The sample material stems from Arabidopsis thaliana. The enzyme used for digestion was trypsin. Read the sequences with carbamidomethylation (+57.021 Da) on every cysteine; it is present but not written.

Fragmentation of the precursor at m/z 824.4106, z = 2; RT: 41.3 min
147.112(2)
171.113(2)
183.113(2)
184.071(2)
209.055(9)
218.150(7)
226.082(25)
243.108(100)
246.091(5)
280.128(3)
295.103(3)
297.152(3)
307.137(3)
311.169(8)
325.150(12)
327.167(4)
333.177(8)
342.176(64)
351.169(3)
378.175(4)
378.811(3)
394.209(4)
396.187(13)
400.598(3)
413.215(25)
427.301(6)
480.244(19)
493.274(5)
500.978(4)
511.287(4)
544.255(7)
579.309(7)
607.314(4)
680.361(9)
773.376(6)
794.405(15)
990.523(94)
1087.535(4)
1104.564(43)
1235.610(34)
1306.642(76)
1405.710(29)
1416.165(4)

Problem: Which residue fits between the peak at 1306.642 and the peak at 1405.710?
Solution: The step is 99.068; valine (V) has residue mass 99.068 and matches it.

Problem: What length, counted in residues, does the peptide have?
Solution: A total of 15 residues.

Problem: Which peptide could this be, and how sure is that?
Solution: {"NQVAMNPVNTVFDAK": "high"}

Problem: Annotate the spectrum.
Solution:
y1: 147.112
y2: 218.150
y3: 333.177
y4: 480.244
y5: 579.309
y6: 680.361
y7: 794.405
y9: 990.523
y10: 1104.564
y11: 1235.610
y12: 1306.642
y13: 1405.710
b2: 243.108
b3: 342.176
b4: 413.215
b5: 544.255
y10-NH3: 1087.535
b2-NH3: 226.082
b3-NH3: 325.150
b4-NH3: 396.187
internal VA: 171.113
internal MN: 246.091
internal NPV: 311.169
internal PVNTV: 511.287

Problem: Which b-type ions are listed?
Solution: b2, b3, b4 and b5.

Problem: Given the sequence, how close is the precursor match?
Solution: Expected m/z 824.4116; deviation -1.2 ppm.